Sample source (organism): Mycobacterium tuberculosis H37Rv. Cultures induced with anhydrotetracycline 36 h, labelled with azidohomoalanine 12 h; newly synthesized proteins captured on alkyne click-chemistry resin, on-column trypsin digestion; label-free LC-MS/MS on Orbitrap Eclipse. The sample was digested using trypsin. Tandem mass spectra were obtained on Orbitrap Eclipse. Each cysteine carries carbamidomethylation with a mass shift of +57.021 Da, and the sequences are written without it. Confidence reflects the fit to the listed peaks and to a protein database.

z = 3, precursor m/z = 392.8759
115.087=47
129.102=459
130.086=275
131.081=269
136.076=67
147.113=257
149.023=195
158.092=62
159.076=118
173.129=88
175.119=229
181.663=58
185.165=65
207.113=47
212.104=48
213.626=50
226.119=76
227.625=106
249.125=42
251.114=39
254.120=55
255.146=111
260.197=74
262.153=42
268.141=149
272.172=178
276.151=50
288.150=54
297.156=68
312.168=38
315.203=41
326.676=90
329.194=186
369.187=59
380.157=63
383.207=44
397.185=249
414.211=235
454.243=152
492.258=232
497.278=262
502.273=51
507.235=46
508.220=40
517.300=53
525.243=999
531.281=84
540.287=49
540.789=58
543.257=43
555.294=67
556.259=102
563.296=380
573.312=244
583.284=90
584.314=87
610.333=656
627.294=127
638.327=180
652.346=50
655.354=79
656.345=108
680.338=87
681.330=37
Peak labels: 175.119: y1 +R; 272.172: y2 +P; 540.287: y9²⁺; 454.243: b4; 227.625: b4²⁺; 276.151: b5²⁺ +P; 680.338: b6 +E; 158.092: y1-NH3; 255.146: y2-NH3; 383.207: y3-NH3; 531.281: y9-H2O²⁺; 652.346: a6; 540.789: y9²⁺ iso1
Call: PAREPEPQPR
P(correct): 99%
Lower-ranked matches: none found
Mods: none
Calculated monoisotopic mass: 1175.6047 Da
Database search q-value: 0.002
Organism: Mycobacterium tuberculosis
Neutral mass: 1175.606 Da
Order taken from the database: A2-E4, P7-Q8